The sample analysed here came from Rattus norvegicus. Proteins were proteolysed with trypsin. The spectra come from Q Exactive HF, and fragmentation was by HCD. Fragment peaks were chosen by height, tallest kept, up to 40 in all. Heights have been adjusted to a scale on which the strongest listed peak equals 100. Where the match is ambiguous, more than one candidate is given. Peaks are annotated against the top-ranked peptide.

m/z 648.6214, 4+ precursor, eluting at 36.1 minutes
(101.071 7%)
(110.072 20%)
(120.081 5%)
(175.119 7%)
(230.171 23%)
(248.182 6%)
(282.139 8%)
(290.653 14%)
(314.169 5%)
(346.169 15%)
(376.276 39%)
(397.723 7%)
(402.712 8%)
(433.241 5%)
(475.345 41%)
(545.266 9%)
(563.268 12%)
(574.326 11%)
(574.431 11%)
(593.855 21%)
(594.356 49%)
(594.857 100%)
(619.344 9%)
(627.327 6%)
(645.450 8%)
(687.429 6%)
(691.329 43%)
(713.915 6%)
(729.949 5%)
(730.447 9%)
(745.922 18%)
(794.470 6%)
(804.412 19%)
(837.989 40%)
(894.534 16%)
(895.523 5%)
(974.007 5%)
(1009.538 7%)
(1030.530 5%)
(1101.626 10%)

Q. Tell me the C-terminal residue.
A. K, that is, lysine.

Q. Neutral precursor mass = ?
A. 2590.456 Da, found by subtracting 1.00728 from the m/z and multiplying the difference by 4.

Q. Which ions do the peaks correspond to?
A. 101.071 imm. Q | 230.171 tag ion | 376.276 y1 | 475.345 y2 | 545.266 b3-H2O | 563.268 b3 | 627.327 b4-CH4SO | 645.450 y4 | 687.429 internal ISEK[TMT6plex] | 691.329 b4 | 729.949 y9^2+ | 730.447 y9^2+ isotope | 745.922 b9^2+ | 794.470 y10^2+ | 804.412 b5 | 837.989 y11^2+ | 894.534 y12^2+ | 974.007 b13^2+ | 1009.538 b14^2+ | 1101.626 y8

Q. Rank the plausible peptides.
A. [TMT6plex]-EGM[Oxidation]QLISEK[TMT6plex]PETEAVVK[TMT6plex]
Conf.: 0.99
Next best: none close